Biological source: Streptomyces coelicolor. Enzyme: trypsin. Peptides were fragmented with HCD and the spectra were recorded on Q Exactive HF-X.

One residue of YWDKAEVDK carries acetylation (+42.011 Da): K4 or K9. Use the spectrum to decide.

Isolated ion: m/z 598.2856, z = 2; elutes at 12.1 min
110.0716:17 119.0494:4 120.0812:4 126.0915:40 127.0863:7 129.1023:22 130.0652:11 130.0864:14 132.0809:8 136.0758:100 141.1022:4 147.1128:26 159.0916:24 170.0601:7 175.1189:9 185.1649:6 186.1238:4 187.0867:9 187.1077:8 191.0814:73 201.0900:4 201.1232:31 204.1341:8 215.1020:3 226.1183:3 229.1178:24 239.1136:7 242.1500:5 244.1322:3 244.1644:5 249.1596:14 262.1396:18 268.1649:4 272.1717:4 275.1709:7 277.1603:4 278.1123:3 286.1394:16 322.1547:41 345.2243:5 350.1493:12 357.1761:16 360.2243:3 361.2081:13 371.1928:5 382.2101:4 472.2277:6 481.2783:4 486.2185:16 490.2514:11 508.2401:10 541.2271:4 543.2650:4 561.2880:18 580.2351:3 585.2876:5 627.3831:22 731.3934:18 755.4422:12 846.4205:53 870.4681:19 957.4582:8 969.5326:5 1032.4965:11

The modified residue is K4: YWDK[Acetyl]AEVDK. y1 at 147.1128, y2 at 262.1396 and y5 at 561.2880: consistent with K4, not with K9.

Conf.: 99%
Marked peaks: 136.0758 [imm Y] | 846.4205 [y7] | 322.1547 [a2] | 126.0915 [imm K(ac)-NH3] | 201.1232 [internal EV-CO] | 147.1128 [y1] | 229.1178 [internal EV] | 159.0916 [imm W] | 129.1023 [y1-H2O] | 262.1396 [y2] | 561.2880 [y5] | 731.3934 [y6] | 286.1394 [internal DK[Acetyl]] | 486.2185 [internal DK[Acetyl]AE] | 357.1761 [internal DK[Acetyl]A] | 130.0864 [y1-NH3] | 361.2081 [y3] | 350.1493 [b2] | 1032.4965 [y8] | 490.2514 [y4] | 508.2401 [y8-NH3++] | 187.1077 [internal VD-CO] | 371.1928 [internal K[Acetyl]AE] | 242.1500 [internal K[Acetyl]A] | 244.1322 [y2-H2O] | 215.1020 [internal VD]